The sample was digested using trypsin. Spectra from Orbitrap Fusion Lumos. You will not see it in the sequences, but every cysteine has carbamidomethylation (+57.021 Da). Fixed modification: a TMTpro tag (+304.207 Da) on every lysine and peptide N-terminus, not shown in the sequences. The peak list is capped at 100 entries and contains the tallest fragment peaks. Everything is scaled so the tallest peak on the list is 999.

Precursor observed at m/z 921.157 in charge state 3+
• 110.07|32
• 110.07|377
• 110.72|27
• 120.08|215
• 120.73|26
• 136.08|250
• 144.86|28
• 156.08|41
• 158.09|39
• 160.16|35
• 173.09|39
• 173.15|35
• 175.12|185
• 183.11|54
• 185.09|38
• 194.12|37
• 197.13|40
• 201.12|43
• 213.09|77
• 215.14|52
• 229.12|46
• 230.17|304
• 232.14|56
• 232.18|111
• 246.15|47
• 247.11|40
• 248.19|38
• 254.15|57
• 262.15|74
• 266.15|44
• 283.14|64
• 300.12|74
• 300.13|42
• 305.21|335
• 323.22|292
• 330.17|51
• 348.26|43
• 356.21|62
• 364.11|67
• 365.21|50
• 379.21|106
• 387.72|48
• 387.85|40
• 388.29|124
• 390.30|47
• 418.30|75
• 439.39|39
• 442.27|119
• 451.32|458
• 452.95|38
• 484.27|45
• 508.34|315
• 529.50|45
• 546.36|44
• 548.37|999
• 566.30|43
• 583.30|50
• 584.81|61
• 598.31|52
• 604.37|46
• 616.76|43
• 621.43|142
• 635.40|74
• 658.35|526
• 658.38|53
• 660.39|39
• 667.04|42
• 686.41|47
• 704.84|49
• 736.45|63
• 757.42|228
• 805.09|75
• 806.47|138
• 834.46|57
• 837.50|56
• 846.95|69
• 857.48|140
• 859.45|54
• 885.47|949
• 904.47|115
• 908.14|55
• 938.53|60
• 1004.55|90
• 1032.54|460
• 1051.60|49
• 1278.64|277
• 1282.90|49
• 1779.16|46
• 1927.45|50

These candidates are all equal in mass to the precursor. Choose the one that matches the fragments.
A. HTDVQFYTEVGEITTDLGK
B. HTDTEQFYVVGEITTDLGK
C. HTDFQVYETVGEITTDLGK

The answer is A, HTDVQFYTEVGEITTDLGK.

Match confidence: 0.99
Fragment ions:
ion	m/z
imm H	110.07
imm F	120.08
imm Y	136.08
IT-H2O internal	197.13
EV-CO internal	201.12
IT internal	215.14
EV internal	229.12
cleaved tag	305.21
TEV internal	330.17
b4(2+)	379.21
b1	442.27
y1	451.32
y2	508.34
b7(2+)	598.31
y3	621.43
b3	658.35
b9-NH3(2+)	704.84
y4	736.45
b4	757.42
y5	837.50
a5	857.48
b5	885.47
a6	1004.55
b6	1032.54
b8-H2O	1278.64